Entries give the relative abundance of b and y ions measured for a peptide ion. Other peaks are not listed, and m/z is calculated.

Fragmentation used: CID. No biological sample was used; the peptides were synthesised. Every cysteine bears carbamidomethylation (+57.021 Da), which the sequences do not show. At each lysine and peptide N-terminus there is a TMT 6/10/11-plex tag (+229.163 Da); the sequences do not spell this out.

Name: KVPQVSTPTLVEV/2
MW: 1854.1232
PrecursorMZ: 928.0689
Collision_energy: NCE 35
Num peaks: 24
459.281 1 y4
549.358 7 b6 2+
587.428 7 b1
599.882 26 b7 2+
648.408 1 b8 2+
657.382 9 y6
686.497 17 b2
698.932 34 b9 2+
755.474 44 b10 2+
758.429 3 y7
783.549 4 b3
805.008 100 b11 2+
845.461 2 y8
869.529 73 b12 2+
911.608 10 b4
1010.676 9 b5
1072.589 1 y10
1097.708 6 b6
1169.641 6 y11
1198.756 29 b7
1268.710 1 y12
1396.856 2 b9
1509.940 1 b10
1609.009 1 b11

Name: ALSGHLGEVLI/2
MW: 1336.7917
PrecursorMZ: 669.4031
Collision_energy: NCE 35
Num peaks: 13
348.206 5 b5 2+
404.748 6 b6 2+
433.258 5 b7 2+
497.780 62 b8 2+
547.314 100 b9 2+
558.345 2 b4
603.856 63 b10 2+
643.403 1 y6
695.404 7 b5
808.488 4 b6
865.509 1 b7
994.552 1 b8
1093.620 1 b9

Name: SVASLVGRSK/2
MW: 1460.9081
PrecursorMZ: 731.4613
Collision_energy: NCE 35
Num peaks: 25
317.202 49 b1
376.276 45 y1
388.253 28 y5 2+
416.271 57 b2
444.795 4 y6 2+
463.308 48 y2
487.308 56 b3
488.311 15 y7 2+
500.311 25 b8 2+
523.830 11 y8 2+
543.827 10 b9 2+
573.364 21 y9 2+
574.340 52 b4
619.409 11 y3
676.430 69 y4
687.424 100 b5
775.499 59 y5
786.492 58 b6
843.514 16 b7
888.583 34 y6
975.615 80 y7
999.615 28 b8
1046.652 94 y8
1086.647 20 b9
1145.720 43 y9